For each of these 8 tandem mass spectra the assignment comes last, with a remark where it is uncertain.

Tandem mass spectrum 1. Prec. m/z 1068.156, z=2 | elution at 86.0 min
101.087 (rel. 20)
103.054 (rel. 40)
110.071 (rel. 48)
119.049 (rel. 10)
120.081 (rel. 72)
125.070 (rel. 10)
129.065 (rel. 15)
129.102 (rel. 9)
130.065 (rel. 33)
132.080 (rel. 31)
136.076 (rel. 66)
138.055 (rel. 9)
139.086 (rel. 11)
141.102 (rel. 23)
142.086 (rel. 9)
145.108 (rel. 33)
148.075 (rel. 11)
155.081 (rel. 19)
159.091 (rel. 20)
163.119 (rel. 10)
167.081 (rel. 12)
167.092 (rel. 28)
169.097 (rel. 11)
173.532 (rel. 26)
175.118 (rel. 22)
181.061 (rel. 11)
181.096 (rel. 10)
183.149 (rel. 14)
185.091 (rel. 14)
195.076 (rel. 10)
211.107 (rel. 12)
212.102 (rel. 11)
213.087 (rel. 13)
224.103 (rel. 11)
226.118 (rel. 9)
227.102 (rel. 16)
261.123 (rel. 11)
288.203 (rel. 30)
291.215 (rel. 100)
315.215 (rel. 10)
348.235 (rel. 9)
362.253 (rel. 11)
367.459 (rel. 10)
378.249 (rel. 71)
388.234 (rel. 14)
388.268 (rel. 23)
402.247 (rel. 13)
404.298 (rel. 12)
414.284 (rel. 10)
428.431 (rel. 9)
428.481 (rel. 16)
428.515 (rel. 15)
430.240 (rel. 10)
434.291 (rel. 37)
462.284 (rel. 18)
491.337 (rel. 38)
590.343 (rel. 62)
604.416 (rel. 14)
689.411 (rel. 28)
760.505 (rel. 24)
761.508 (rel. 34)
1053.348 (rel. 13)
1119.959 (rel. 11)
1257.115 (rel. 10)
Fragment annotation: [(291.22, "y1"), (378.25, "y2"), (491.34, "y3"), (604.42, "y4"), (760.51, "y6"), (315.22, "b2"), (462.28, "b3"), (590.34, "b4"), (689.41, "b5"), (434.29, "a3"), (120.08, "F immonium"), (159.09, "W immonium"), (145.11, "cleaved tag"), (761.51, "y6 iso1")]
Sequence: [iTRAQ4plex]-LGFQVWLK[iTRAQ4plex]NGVILSK[iTRAQ4plex] at M+1 (75%) or [iTRAQ4plex]-LGFQVWLK[iTRAQ4plex]N[Deamidated]GVILSK[iTRAQ4plex] (25%)
A deamidated peptide is hard to tell from a heavier isotope of the unmodified one.
Protein: Transgelin (TAGLN, Q01995)

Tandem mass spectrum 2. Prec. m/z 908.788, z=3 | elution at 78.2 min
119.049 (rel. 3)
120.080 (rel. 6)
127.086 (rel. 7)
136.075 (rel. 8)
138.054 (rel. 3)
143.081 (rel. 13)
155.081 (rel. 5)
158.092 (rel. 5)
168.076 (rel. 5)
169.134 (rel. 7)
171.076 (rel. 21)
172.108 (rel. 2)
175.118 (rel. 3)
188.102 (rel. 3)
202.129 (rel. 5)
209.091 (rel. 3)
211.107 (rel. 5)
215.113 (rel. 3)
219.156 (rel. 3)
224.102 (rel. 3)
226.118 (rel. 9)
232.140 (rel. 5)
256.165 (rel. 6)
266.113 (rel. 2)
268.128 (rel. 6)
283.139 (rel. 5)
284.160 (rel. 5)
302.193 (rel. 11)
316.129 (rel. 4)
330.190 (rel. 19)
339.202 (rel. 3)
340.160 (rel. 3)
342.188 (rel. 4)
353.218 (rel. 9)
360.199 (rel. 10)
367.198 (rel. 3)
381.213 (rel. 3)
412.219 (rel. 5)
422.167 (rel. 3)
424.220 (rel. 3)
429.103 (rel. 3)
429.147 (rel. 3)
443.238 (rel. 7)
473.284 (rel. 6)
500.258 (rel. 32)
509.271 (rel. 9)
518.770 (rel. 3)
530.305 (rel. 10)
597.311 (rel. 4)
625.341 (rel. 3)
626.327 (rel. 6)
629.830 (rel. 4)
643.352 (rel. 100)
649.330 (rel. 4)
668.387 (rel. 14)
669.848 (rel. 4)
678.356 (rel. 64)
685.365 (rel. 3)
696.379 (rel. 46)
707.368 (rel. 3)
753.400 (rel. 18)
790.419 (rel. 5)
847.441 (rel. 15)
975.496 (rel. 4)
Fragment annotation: [(175.12, "y1"), (232.14, "y2"), (360.20, "y3"), (473.28, "y4"), (530.31, "y5"), (643.35, "y6"), (790.42, "y7"), (847.44, "y8"), (424.22, "y8^2"), (975.50, "y9"), (629.83, "y12^2"), (678.36, "y13^2"), (202.13, "b1"), (330.19, "b2"), (443.24, "b3"), (500.26, "b4"), (597.31, "b5"), (696.38, "b6"), (753.40, "b7"), (158.09, "y1-NH3"), (215.11, "y2-NH3"), (342.19, "y3-H2O"), (626.33, "y6-NH3"), (669.85, "y13-NH3^2"), (302.19, "a2"), (668.39, "a6"), (127.09, "int. GP-CO"), (143.08, "int. P[Oxidation]G-CO"), (155.08, "int. GP"), (171.08, "int. P[Oxidation]G"), (211.11, "int. PP[Oxidation]"), (226.12, "int. PQ"), (268.13, "int. P[Oxidation]GP"), (283.14, "int. GPQ"), (284.16, "int. P[Oxidation]GL"), (340.16, "int. GPQG"), (367.20, "int. P[Oxidation]GPV"), (381.21, "int. PP[Oxidation]GL"), (412.22, "int. P[Oxidation]GLQ"), (509.27, "int. PP[Oxidation]GLQ"), (120.08, "F immonium"), (136.08, "Y immonium")]
Sequence: [iTRAQ4plex]-GQP[Oxidation]GPVGPQGYNGPP[Oxidation]GLQGFP[Oxidation]GLQGR (75%)

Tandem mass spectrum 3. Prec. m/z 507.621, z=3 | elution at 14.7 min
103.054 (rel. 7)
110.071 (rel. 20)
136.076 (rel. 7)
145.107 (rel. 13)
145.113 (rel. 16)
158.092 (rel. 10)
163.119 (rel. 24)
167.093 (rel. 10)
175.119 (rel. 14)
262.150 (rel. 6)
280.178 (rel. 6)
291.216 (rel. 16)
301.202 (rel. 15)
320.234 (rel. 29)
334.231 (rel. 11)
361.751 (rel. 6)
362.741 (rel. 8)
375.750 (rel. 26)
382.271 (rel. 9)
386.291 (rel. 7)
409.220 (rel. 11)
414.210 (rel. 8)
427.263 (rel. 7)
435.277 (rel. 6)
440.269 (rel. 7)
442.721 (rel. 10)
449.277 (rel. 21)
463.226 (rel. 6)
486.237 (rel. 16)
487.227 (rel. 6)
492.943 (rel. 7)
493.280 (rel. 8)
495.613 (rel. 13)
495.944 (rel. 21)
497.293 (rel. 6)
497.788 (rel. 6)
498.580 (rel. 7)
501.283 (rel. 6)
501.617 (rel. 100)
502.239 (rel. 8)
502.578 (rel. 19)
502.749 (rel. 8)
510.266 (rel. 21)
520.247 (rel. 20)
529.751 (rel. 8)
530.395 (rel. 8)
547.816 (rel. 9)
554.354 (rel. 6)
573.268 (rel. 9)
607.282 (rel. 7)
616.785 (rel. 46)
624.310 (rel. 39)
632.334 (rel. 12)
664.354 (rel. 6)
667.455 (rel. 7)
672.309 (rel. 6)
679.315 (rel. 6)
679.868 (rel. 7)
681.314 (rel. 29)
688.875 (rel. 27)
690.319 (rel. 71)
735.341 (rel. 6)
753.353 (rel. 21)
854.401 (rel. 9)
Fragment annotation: [(175.12, "y1"), (262.15, "y2"), (409.22, "y3"), (510.27, "y4"), (624.31, "y5"), (753.35, "y6"), (854.40, "y7"), (632.33, "y9^2"), (530.40, "b2"), (667.46, "b3"), (334.23, "b3^2"), (449.28, "b5^2"), (158.09, "y1-NH3"), (607.28, "y5-NH3"), (735.34, "y6-H2O"), (487.23, "y8-H2O^2"), (375.75, "b4-H2O^2"), (440.27, "b5-H2O^2"), (497.29, "b6-H2O^2"), (497.79, "b6-NH3^2"), (547.82, "b7-H2O^2"), (501.62, "p-H2O^3"), (110.07, "H immonium")]
Sequence: [iTRAQ4plex]-LK[iTRAQ4plex]HTENTFSR (99%)
Modified residues: an iTRAQ 4-plex tag on the N-terminus and an iTRAQ 4-plex tag on K2
Protein: Caldesmon (CALD1, Q05682)
Stretches of unproven order: none

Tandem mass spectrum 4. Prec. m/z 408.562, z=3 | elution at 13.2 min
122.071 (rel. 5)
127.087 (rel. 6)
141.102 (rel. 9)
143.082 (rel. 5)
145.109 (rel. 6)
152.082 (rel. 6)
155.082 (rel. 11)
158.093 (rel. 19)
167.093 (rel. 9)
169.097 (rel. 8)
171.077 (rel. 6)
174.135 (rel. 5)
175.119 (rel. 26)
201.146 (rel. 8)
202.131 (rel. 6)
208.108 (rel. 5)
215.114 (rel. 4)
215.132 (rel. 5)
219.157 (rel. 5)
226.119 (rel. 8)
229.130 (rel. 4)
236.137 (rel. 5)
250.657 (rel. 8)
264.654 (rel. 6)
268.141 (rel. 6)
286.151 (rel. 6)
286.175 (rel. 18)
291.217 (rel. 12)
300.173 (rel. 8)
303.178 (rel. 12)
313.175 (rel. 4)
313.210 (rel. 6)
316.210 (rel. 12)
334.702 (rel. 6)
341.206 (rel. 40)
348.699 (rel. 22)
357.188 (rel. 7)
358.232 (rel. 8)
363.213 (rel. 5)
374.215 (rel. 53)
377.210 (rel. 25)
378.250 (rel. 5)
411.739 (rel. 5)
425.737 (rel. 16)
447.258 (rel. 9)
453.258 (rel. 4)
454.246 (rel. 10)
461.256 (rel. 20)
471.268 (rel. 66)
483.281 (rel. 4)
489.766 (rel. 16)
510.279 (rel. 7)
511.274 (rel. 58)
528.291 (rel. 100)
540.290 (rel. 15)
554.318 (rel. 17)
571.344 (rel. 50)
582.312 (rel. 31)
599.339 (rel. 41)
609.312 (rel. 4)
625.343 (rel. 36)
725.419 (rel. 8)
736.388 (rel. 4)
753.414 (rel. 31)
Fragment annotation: -
Sequence: no peptide assigned

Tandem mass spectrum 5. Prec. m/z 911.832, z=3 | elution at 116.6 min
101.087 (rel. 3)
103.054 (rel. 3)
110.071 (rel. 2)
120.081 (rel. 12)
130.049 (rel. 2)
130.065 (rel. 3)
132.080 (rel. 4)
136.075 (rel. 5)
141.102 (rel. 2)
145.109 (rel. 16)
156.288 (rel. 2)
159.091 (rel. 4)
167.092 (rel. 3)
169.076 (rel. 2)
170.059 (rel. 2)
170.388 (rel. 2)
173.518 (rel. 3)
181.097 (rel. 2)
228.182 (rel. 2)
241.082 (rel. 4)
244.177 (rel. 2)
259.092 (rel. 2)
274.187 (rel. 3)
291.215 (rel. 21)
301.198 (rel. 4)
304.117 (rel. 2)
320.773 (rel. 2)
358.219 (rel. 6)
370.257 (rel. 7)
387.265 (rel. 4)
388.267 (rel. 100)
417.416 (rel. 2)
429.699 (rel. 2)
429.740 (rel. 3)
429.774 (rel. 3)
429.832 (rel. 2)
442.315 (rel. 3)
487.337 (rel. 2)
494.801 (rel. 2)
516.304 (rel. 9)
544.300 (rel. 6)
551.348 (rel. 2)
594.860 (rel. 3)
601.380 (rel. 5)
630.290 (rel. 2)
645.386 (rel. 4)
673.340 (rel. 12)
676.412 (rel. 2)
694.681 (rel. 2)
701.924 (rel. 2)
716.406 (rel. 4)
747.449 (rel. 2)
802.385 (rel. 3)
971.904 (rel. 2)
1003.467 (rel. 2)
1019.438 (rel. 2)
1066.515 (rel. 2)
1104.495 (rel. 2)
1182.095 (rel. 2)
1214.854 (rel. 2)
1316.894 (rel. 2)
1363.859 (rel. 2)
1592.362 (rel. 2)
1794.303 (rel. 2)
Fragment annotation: [(291.22, "y1"), (388.27, "y2"), (487.34, "y3"), (601.38, "y4"), (716.41, "y5"), (494.80, "y6^2"), (551.35, "y7^2"), (594.86, "y8^2"), (645.39, "y9^2"), (701.92, "y10^2"), (244.18, "b1"), (358.22, "b2"), (544.30, "b3"), (673.34, "b4"), (802.39, "b5"), (274.19, "y1-NH3"), (370.26, "y2-H2O"), (516.30, "a3"), (241.08, "int. EE-H2O"), (259.09, "int. EE"), (159.09, "W immonium"), (145.11, "cleaved tag")]
Sequence: [iTRAQ4plex]-VNWEEEAASGLLTSLK[iTRAQ4plex]DNVPK[iTRAQ4plex] at M+1 (99%)
Modified residues: an iTRAQ 4-plex tag on the N-terminus, an iTRAQ 4-plex tag on K16 and an iTRAQ 4-plex tag on K21
Protein: Apolipoprotein B-100 (APOB, P04114)
Stretches of unproven order: E6-L11

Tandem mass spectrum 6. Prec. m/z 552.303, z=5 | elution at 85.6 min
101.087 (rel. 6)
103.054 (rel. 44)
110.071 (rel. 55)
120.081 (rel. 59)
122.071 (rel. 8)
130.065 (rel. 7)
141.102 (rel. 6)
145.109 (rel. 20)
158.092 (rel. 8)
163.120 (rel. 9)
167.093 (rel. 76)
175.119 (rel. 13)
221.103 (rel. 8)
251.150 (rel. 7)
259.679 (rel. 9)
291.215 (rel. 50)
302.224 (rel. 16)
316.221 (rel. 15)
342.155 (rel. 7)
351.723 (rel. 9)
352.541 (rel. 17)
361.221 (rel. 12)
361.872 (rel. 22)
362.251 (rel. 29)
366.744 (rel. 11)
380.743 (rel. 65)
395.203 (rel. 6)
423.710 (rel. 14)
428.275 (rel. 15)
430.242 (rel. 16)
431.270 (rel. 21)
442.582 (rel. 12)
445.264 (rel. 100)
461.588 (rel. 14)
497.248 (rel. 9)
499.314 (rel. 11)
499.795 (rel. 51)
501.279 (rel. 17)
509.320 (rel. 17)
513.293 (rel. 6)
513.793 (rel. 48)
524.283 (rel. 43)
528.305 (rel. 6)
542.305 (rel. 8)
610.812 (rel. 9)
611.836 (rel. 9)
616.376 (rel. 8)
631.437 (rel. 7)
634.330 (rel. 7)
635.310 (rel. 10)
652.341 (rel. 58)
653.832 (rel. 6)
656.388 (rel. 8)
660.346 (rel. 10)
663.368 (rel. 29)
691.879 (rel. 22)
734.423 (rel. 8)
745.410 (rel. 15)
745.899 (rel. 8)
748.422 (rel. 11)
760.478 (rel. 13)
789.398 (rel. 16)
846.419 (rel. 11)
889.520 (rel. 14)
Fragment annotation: [(175.12, "y1"), (361.22, "y3"), (524.28, "y4"), (652.34, "y5"), (846.42, "y6"), (423.71, "y6^2"), (497.25, "y7^2"), (610.81, "y9^2"), (660.35, "y10^2"), (259.68, "b2^2"), (631.44, "b3"), (316.22, "b3^2"), (760.48, "b4"), (380.74, "b4^2"), (889.52, "b5"), (445.26, "b5^2"), (513.79, "b6^2"), (663.37, "b9^2"), (442.58, "b9^3"), (513.29, "b11^3"), (158.09, "y1-NH3"), (634.33, "y5-H2O"), (635.31, "y5-NH3"), (251.15, "int. HL"), (342.16, "int. FH[Carbamidomethyl]"), (110.07, "H immonium"), (120.08, "F immonium"), (145.11, "cleaved tag")]
Sequence: [iTRAQ4plex]-TK[iTRAQ4plex]LEEHLEGIVNIFH[Carbamidomethyl]QYSVR (40%) or [iTRAQ4plex]-TK[iTRAQ4plex]LEEHLE[Carbamidomethyl]GIVNIFHQYSVR (15%) or [iTRAQ4plex]-TK[iTRAQ4plex]LEEH[Carbamidomethyl]LEGIVNIFHQYSVR (15%)
The site of the modification is ambiguous.

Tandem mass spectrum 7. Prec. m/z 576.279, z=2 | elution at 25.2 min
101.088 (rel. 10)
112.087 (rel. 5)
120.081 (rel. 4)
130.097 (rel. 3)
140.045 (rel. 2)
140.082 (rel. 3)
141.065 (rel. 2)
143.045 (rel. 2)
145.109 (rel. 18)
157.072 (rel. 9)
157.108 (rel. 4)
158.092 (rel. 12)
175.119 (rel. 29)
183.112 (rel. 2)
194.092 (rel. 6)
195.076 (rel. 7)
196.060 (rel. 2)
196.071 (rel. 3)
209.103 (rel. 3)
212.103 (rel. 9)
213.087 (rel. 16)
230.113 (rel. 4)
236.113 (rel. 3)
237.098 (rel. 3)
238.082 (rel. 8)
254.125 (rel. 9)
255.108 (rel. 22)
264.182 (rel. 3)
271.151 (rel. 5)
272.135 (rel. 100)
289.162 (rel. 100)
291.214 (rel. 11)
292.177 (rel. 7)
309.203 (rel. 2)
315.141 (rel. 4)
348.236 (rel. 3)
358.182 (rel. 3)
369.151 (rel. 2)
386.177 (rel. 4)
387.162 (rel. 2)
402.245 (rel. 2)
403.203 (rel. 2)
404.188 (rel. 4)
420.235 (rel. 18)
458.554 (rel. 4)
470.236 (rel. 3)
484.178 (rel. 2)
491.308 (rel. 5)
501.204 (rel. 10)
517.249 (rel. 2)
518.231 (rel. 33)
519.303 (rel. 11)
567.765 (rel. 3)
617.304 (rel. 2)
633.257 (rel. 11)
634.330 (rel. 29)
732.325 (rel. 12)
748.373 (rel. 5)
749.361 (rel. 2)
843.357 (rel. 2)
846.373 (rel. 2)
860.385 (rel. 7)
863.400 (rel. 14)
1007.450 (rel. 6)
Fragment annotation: [(175.12, "y1"), (289.16, "y2"), (404.19, "y3"), (518.23, "y4"), (633.26, "y5"), (732.33, "y6"), (860.39, "y7"), (292.18, "b1"), (420.24, "b2"), (519.30, "b3"), (634.33, "b4"), (748.37, "b5"), (863.40, "b6"), (157.11, "y1-H2O"), (158.09, "y1-NH3"), (271.15, "y2-H2O"), (272.14, "y2-NH3"), (386.18, "y3-H2O"), (387.16, "y3-NH3"), (501.20, "y4-NH3"), (843.36, "y7-NH3"), (617.30, "b4-NH3"), (846.37, "b6-NH3"), (264.18, "a1"), (491.31, "a3"), (567.77, "p-NH3^2"), (112.09, "R-NH3 immonium"), (120.08, "F immonium"), (145.11, "cleaved tag")]
Sequence: [iTRAQ4plex]-FQVDNN[Deamidated]NR (99%)
Modified residues: an iTRAQ 4-plex tag on the N-terminus and deamidation on N6
Protein: Alpha-2-macroglobulin (A2M, P01023)
Stretches of unproven order: none

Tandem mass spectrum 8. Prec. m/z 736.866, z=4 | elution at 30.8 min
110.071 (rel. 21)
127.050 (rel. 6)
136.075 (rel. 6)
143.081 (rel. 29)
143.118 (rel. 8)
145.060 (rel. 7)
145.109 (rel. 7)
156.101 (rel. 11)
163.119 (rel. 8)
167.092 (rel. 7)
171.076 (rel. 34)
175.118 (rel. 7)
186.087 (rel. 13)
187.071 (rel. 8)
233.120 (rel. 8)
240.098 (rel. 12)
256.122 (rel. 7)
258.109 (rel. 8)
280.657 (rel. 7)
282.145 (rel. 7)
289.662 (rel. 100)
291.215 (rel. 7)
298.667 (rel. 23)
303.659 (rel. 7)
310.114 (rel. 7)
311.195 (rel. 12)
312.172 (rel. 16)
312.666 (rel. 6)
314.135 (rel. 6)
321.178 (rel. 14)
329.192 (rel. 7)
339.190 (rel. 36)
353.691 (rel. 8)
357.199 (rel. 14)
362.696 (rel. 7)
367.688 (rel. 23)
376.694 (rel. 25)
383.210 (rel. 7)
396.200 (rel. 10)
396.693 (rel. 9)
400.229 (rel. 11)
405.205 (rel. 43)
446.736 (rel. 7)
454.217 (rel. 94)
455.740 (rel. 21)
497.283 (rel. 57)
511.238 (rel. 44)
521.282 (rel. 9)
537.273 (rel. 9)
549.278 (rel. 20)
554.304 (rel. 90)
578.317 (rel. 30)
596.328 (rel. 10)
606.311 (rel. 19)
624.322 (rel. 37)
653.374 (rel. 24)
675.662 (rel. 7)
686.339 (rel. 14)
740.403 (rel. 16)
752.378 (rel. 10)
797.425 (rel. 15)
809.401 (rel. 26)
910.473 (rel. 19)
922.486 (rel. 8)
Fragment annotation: [(175.12, "y1"), (329.19, "y3"), (400.23, "y4"), (497.28, "y5"), (554.30, "y6"), (653.37, "y7"), (740.40, "y8"), (797.43, "y9"), (910.47, "y10"), (455.74, "y10^2"), (339.19, "b2"), (312.17, "b5^2"), (537.27, "y6-NH3"), (446.74, "y10-H2O^2"), (321.18, "b2-H2O"), (606.31, "b5-NH3"), (303.66, "b5-NH3^2"), (367.69, "b6-NH3^2"), (396.20, "b7-NH3^2"), (311.20, "a2"), (240.10, "int. P[Oxidation]GS-H2O"), (258.11, "int. P[Oxidation]GS"), (310.11, "int. HGD"), (549.28, "int. P[Oxidation]GIAGH"), (110.07, "H immonium"), (145.11, "cleaved tag")]
Sequence: [iTRAQ4plex]-GHNGLQGLP[Oxidation]GIAGHHGDQGAP[Oxidation]GSVGPAGPR (30%)

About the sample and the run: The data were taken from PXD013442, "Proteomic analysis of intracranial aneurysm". The sample originates from Homo sapiens. Digested with trypsin. For these measurements the instrument was LTQ Orbitrap and fragmentation was done by HCD.